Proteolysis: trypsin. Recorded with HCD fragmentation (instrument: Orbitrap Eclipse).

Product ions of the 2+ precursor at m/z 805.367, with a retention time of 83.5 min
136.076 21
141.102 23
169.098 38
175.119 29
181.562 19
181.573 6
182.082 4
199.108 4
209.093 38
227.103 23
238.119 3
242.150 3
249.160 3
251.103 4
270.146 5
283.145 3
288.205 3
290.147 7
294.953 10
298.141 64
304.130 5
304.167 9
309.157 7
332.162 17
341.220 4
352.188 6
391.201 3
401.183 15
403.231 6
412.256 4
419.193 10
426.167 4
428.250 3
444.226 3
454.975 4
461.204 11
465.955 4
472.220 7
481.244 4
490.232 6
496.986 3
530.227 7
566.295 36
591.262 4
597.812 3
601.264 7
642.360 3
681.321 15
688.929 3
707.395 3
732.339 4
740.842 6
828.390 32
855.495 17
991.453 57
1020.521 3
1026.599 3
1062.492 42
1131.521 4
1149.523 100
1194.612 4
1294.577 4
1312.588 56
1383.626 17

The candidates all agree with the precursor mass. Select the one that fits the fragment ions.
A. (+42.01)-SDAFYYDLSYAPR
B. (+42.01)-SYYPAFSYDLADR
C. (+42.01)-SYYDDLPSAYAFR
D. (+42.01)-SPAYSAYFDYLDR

(+42.01)-SPAYSAYFDYLDR, candidate D. Count the b and y ions that match: 2 for A, 3 for B, 2 for C and 15 for D.

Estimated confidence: 90%
Peak annotations: y1 = 175.119 | y2 = 290.147 | y3 = 403.231 | y4 = 566.295 | y5 = 681.321 | y6 = 828.390 | y7 = 991.453 | y8 = 1062.492 | y9 = 1149.523 | y10 = 1312.588 | y11 = 1383.626 | y12++ = 740.842 | b2 = 227.103 | b3 = 298.141 | b4 = 461.204 | y9-H2O = 1131.521 | y10-H2O = 1294.577 | b2-H2O = 209.093 | b5-H2O = 530.227 | b6-H2O = 601.264 | a2 = 199.108 | a3 = 270.146 | int(PA-CO) = 141.102 | int(PA) = 169.098 | int(YS) = 251.103 | int(PAY) = 332.162 | int(PAYS) = 419.193 | int(YFD) = 426.167 | int(PAYSA) = 490.232 | imm(Y) = 136.076